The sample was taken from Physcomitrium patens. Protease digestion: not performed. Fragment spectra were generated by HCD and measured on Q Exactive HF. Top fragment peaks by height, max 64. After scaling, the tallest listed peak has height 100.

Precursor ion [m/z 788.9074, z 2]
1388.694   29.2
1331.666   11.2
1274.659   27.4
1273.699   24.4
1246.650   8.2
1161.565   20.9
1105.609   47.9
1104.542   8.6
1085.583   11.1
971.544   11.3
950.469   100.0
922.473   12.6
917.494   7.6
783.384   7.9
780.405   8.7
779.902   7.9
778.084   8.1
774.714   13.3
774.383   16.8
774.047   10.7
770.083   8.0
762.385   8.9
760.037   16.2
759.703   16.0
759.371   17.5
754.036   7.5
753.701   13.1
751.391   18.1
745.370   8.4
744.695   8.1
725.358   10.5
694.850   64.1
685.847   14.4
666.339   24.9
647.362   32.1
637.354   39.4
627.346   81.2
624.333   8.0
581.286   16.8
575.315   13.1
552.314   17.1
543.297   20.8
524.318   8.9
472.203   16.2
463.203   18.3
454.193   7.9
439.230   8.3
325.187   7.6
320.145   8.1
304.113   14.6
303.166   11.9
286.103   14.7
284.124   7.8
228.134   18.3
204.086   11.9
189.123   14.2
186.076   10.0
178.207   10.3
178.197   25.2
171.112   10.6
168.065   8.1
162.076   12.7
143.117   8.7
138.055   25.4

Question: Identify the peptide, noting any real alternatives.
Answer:
- TSDPAPRGPAPGGLGGLG 99%

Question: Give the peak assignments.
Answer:
950.469 → b10
627.346 → y8
694.850 → b16²⁺
1105.609 → y13
637.354 → y15²⁺
1388.694 → b16
1274.659 → b14
666.339 → b15²⁺
1273.699 → y15
1161.565 → b13
228.134 → y3-H2O
751.391 → b17²⁺
581.286 → b13²⁺
472.203 → b5
286.103 → b3-H2O
304.113 → b3
685.847 → b16-H2O²⁺
189.123 → y2
922.473 → a10
303.166 → y4
1331.666 → b15
171.112 → y2-H2O
725.358 → b7
780.405 → prec-H2O²⁺ isotope
1104.542 → b12
439.230 → PGGLGG internal
1246.650 → a14
454.193 → b5-H2O
779.902 → prec-H2O²⁺
284.124 → DPA internal
325.187 → PGGL internal

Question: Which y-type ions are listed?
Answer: y2, y4, y8, y13 and y15.